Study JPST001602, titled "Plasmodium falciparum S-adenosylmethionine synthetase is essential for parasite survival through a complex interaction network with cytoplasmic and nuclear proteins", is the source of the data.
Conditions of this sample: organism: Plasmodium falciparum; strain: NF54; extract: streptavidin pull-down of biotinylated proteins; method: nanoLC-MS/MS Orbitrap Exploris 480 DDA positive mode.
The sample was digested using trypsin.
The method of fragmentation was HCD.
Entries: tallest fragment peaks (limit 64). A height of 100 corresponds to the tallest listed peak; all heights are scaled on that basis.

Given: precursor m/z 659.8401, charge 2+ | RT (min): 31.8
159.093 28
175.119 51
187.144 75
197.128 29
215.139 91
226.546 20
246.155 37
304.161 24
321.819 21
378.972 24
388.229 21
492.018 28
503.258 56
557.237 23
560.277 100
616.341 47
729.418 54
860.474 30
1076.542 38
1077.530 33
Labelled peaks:
y1 +R 175.119
y3 +VN 388.229
y4 +D 503.258
y5 +I 616.341
y6 +L 729.418
y7 +M 860.474
y9 +DT 1076.542
a2 215.139
Proposed peptide: EIDTMLIDVNR
Match confidence: firm, 99%
Theoretical neutral mass: 1317.6599 Da; Error: +4.4 ppm; Explained intensity: 47%; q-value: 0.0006; Measured neutral mass: 1317.666 Da